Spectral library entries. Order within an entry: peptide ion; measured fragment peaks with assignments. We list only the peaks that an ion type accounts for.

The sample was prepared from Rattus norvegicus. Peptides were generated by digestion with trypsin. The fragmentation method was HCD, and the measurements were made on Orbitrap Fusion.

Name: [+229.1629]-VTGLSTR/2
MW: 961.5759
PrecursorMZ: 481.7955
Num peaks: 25
158.09 29 y1-NH3
175.12 71 y1
189.09 4 internal ST
230.17 100 whole tag
240.13 5 internal GLS-H2O
258.14 5 internal GLS
259.14 16 y2-NH3
272.16 4 internal TGL
276.17 8 y2
301.24 22 a1
329.24 29 b1
346.17 13 y3-NH3
359.19 5 internal TGLS
363.20 4 y3
430.29 15 b2
472.79 6 p-H2O++
487.31 55 b3
533.30 12 y5
572.40 21 a4
600.39 33 b4
617.32 4 y6-NH3
634.35 27 y6
659.43 5 a5
669.41 10 b5-H2O
687.42 17 b5
Confidence: near certain, 98%

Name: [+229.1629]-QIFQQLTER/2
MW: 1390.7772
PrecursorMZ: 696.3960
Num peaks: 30
120.08 62 Imm-F
158.09 13 y1-NH3
175.12 79 y1
203.10 7 internal TE-CO
230.17 100 whole tag
231.10 8 internal TE
257.12 10 internal QQ
276.13 18 internal FQ
287.14 12 y2-NH3
304.16 14 y2
330.23 34 a1
358.23 89 b1
388.18 10 y3-NH3
404.19 16 internal FQQ
405.21 10 y3
443.32 15 a2
471.31 65 b2
500.28 11 y4-H2O
517.28 10 internal IFQQ
618.38 49 b3
646.35 10 y5
687.88 14 p-NH3++
718.45 9 a4
746.44 53 b4
774.41 14 y6
846.50 8 a5
874.50 36 b5
921.48 26 y7
987.58 11 b6
1034.56 39 y8
Confidence: near certain, 99%